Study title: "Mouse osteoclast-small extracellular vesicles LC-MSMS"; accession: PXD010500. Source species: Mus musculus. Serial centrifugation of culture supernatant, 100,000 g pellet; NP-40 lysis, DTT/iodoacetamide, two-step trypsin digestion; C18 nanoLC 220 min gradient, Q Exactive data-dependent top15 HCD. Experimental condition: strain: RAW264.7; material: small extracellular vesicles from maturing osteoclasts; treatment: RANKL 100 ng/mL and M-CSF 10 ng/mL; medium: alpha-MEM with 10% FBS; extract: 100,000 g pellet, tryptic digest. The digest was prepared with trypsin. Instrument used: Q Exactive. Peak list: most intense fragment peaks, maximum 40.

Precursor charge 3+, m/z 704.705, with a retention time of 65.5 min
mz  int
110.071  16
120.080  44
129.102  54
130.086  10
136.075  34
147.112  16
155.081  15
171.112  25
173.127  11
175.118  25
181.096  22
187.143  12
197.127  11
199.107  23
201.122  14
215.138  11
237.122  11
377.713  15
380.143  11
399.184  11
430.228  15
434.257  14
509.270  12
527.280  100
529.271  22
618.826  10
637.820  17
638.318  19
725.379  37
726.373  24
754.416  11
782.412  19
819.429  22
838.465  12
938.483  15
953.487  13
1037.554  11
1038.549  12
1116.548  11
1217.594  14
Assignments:
147.112	y1+
430.228	y4+
527.280	y5+
725.379	y7+
838.465	y8+
953.487	y9+
1116.548	y10+
1217.594	y11+
529.271	b4+
782.412	b7+
637.820	b11++
129.102	y1-H2O+
130.086	y1-NH3+
509.270	y5-H2O+
754.416	a7+
155.081	internal PG
171.112	internal PT-CO
181.096	internal PT-H2O
187.143	internal IT-CO
197.127	internal IT-H2O
199.107	internal PT
215.138	internal IT
380.143	internal TYD
136.075	immonium Y
638.318	b11++ isotope
Sequences that fit:
1) EKRDPGVITYDLPTPPGEK - 0.99
Chemical formula: C94H150N24O31 | Calculated mass: 2111.0899 Da | Matched intensity: 68% | Protein match: Valine--tRNA ligase (Vars1, Q9Z1Q9) | Taxon: Mus musculus | Residues whose order the peaks leave open: E1-D4, P5-V7, P13-T14, P16-E18